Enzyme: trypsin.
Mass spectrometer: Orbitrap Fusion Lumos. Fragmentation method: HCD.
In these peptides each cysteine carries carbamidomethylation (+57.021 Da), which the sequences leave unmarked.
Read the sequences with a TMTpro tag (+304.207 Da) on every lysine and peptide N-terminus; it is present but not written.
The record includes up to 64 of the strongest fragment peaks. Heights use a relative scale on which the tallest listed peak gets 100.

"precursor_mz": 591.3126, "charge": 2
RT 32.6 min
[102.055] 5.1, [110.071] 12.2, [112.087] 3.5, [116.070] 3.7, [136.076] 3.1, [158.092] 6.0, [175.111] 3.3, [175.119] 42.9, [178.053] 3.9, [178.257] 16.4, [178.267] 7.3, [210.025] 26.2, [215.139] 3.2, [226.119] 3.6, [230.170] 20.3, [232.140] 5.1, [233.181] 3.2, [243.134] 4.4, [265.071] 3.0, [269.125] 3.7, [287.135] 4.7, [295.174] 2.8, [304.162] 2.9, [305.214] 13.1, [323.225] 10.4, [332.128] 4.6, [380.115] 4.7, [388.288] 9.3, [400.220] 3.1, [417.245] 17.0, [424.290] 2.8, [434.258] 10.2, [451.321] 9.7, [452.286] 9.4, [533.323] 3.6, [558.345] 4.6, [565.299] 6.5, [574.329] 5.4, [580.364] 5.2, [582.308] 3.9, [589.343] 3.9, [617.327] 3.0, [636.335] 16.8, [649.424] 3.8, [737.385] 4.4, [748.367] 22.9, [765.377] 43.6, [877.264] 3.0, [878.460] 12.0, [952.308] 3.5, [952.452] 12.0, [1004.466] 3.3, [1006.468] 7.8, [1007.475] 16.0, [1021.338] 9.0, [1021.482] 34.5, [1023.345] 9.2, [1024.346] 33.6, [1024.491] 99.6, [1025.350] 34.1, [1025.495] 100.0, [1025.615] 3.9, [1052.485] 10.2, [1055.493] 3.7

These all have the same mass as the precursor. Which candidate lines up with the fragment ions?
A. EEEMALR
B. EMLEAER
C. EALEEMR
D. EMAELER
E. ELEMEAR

D: EMAELER.

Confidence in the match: 0.99
Peak labels: imm. E = 102.06 | imm. R-NH3 = 112.09 | y1-NH3 = 158.09 | y1 = 175.12 | y2-NH3 = 287.14 | y2 = 304.16 | tag ion = 305.21 | int. MAE = 332.13 | y3-NH3 = 400.22 | y3 = 417.25 | b1 = 434.26 | b2 = 565.30 | precursor-H2O^2+ = 582.31 | y5 = 617.33 | b3 = 636.34 | a4 = 737.39 | y6 = 748.37 | b4 = 765.38 | b5 = 878.46